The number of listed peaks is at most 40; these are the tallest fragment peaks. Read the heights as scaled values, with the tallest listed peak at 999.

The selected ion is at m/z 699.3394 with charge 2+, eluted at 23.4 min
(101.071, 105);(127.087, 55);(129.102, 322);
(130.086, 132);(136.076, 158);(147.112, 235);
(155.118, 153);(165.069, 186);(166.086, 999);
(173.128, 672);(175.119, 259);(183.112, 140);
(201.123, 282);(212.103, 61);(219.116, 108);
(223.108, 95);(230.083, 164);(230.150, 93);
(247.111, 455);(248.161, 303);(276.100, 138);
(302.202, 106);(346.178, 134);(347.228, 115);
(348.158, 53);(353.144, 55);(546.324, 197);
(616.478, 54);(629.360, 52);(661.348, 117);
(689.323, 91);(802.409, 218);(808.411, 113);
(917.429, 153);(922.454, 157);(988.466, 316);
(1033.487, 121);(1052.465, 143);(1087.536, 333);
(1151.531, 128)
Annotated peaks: 147.112 = y1, 248.161 = y2, 347.228 = y3, 546.324 = y5, 661.348 = y6, 808.411 = y7, 922.454 = y8, 201.123 = b2, 348.158 = b3, 129.102 = y1-18, 130.086 = y1-17, 230.150 = y2-18, 1033.487 = y9-17, 183.112 = b2-18, 173.128 = a2, 101.071 = imm Q
Leading candidate: TVM[+15.9949]QNFDAQVTK (prob. 99%)
Monoisotopic mass: 1396.6657 Da
Precursor mass error: -1.0 ppm
Bond coverage: 9 of 11
Precursor neutral mass: 1396.664 Da

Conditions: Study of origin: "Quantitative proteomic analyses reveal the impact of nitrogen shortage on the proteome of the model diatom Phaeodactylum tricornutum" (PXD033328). Species: Phaeodactylum tricornutum. The study provides a reference proteome of the model diatom Phaeodactylum tricornutum under nitrogen shortage. Cells were grown for 7 days in triplicate flasks in nitrogen-rich (10N10P) or nitrate-free (00N10P) artificial seawater medium, and proteomes were compared by label-free quantitative proteomics. Recorded for this sample: strain: Pt1 CCMP2561; material: cells; time: 7 days. Proteins were cut into peptides with trypsin. Run on Q Exactive HF, fragmented with HCD.